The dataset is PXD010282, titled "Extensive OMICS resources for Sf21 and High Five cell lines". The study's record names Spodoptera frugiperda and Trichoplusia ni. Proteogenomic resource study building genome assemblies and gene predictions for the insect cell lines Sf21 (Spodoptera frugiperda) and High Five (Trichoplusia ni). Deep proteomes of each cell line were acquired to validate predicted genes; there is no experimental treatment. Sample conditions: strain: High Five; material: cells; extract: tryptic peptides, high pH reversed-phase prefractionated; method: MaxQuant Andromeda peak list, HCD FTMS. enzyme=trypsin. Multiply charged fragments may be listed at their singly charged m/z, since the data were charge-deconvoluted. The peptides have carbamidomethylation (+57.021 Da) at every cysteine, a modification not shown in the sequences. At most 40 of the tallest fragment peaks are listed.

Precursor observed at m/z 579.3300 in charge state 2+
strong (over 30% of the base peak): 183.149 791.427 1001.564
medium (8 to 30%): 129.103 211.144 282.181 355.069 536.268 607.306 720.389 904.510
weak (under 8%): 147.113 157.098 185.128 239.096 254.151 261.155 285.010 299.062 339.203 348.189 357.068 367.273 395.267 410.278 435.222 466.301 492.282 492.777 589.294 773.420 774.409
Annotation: 129.103 [a2] | 147.113 [y1] | 157.098 [b2] | 183.149 [internal-PI-CO] | 185.128 [internal-IA] | 211.144 [internal-PI] | 254.151 [b3] | 261.155 [y2] | 282.181 [internal-PIA] | 348.189 [y3] | 395.267 [internal-PIAL] | 435.222 [y4] | 466.301 [internal-PIALA] | 492.282 [y10-H2O++] | 492.777 [y10-NH3++] | 536.268 [y5] | 589.294 [y6-H2O] | 607.306 [y6] | 720.389 [y7] | 773.420 [y8-H2O] | 791.427 [y8] | 904.510 [y9] | 1001.564 [y10]
Best match: GVPIALATSSNK - very high, 99%
PTMs: none | Elemental formula: C50H88N14O17 | Calculated monoisotopic mass: 1156.6452 Da | Backbone bonds with an ion: 10 of 11 | Measured neutral mass: 1156.645 Da